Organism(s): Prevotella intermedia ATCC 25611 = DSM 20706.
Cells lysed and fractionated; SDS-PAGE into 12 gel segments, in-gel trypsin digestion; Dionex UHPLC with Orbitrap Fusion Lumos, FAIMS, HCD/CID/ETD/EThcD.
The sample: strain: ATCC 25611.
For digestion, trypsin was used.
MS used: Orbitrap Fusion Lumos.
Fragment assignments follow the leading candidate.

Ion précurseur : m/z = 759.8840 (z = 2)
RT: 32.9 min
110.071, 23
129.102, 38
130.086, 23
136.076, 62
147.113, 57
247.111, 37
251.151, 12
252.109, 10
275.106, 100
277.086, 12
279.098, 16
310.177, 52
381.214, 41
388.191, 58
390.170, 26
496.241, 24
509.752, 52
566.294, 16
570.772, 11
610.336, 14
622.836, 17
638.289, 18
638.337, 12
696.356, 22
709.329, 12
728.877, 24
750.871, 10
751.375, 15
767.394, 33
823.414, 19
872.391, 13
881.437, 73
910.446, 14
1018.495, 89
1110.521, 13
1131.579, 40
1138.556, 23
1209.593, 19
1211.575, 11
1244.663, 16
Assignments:
mz,ion
110.071,imm H
129.102,y1-H2O
130.086,y1-NH3
136.076,imm Y
147.113,y1
247.111,a2
251.151,int(LH)
252.109,int(HN)
275.106,b2
310.177,y2
381.214,y3
388.191,b3
496.241,y4
509.752,y9 2+
566.294,y10 2+
610.336,a5
622.836,y11 2+
638.337,b5
696.356,y6
751.375,p-NH3 2+
767.394,y7
823.414,b7
881.437,y8
910.446,b8
1018.495,y9
1131.579,y10
1138.556,b10
1209.593,b11
1244.663,y11
Peptide matches:
- ME[Methyl]LLHNASIDAYK, 90%
PTMs: methylation on E2 | Theoretical neutral mass: 1517.7548 Da | Error: -0.9 ppm | Explained intensity: 86% | Cleavages seen: 11 of 12 | Residues the ladder does not order: M1-E2